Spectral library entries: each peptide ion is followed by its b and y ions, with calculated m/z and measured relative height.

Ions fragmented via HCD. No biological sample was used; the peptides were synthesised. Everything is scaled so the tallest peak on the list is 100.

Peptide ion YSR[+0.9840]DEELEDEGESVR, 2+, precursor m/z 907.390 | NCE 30
175.119	14	y1
251.103	22	b2
274.187	5	y2
361.219	23	y3
408.188	7	b3
490.262	3	y4
523.215	5	b4
547.283	38	y5
652.257	2	b5
676.326	41	y6
791.353	69	y7
920.396	100	y8
1033.480	91	y9
1162.522	55	y10
1291.565	34	y11
1406.592	74	y12

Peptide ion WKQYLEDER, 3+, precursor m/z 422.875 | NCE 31
158.094	3	b2 2+
175.119	20	y1
222.124	2	b3 2+
304.162	100	y2
315.182	11	b2
419.188	30	y3
443.240	9	b3
540.770	3	y8 2+
548.231	59	y4
606.303	9	b4
661.315	12	y5
824.378	10	y6
952.437	4	y7

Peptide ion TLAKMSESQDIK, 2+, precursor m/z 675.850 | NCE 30
147.113	53	y1
215.139	7	b2
260.197	97	y2
286.176	12	b3
375.224	18	y3
414.271	24	b4
503.282	8	y4
545.312	30	b5
546.255	6	b10 2+
590.314	35	y5
602.798	4	b11 2+
632.344	7	b6
719.357	19	y6
761.386	15	b7
806.389	88	y7
848.418	9	b8
937.430	97	y8
976.477	8	b9
1091.504	100	b10
1204.588	34	b11

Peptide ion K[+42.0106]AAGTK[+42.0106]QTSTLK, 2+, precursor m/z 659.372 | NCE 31
147.113	10	y1
242.150	60	b2
260.197	6	y2
313.187	51	b3
361.245	7	y3
370.208	3	b4
385.214	1	b7 2+
424.248	2	y7 2+
435.738	2	b8 2+
448.277	12	y4
471.256	3	b5
474.772	3	y8 2+
503.282	2	y9 2+
538.801	6	y10 2+
549.324	17	y5
574.320	1	y11 2+
641.362	5	b6
677.383	17	y6
769.420	2	b7
847.488	18	y7
948.536	15	y8
1005.557	62	y9
1076.595	100	y10
1147.632	30	y11

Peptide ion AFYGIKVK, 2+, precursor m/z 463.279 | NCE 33
147.113	13	y1
219.113	33	b2
246.181	13	y2
272.694	1	y5 2+
354.226	13	y6 2+
374.276	26	y3
382.176	1	b3
427.760	7	y7 2+
439.198	5	b4
487.360	9	y4
544.382	72	y5
707.445	100	y6
854.513	7	y7

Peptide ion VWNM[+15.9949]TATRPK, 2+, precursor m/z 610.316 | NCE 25
244.166	30	y2
286.155	61	b2
400.198	20	b3
400.267	13	y3
467.742	100	y8 2+
488.737	10	b8 2+
501.314	20	y4
537.263	3	b9 2+
547.233	11	b4
560.782	84	y9 2+
572.352	28	y5
673.399	33	y6
719.318	4	b6
820.435	28	y7
934.477	93	y8
976.467	30	b8

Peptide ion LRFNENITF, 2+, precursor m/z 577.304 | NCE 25
166.086	34	y1
267.134	73	y2
270.192	2	b2
380.218	2	y3
387.698	20	b6 2+
444.240	14	b7 2+
494.261	1	y4
494.764	45	b8 2+
531.304	1	b4
660.346	8	b5
774.389	45	b6
887.473	100	b7
988.521	28	b8

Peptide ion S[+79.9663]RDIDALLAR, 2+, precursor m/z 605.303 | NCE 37
175.119	86	y1
246.156	11	y2
359.240	10	y3
472.324	11	y4
521.804	78	y9 2+
543.361	100	y5
658.388	45	y6
771.472	37	y7
886.499	46	y8

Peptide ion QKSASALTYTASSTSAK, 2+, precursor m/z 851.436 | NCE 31
147.113	9	y1
218.150	6	y2
257.161	8	b2
305.182	9	y3
344.193	18	b3
406.230	9	y4
493.262	9	y5
573.299	6	b6
580.294	29	y6
651.331	17	y7
752.378	49	y8
787.431	42	b8
915.442	64	y9
1016.490	100	y10
1129.573	64	y11
1200.611	43	y12
1287.643	47	y13
1358.680	26	y14
1445.712	77	y15

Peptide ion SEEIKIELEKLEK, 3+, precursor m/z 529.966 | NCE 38
147.113	92	y1
217.082	100	b2
276.155	36	y2
346.124	43	b3
389.239	44	y3
459.209	12	b4
517.334	43	y4
565.345	57	y9 2+
621.887	21	y10 2+
646.377	41	y5
759.461	47	y6
829.430	15	b7
888.504	71	y7
1001.588	84	y8
1129.683	21	y9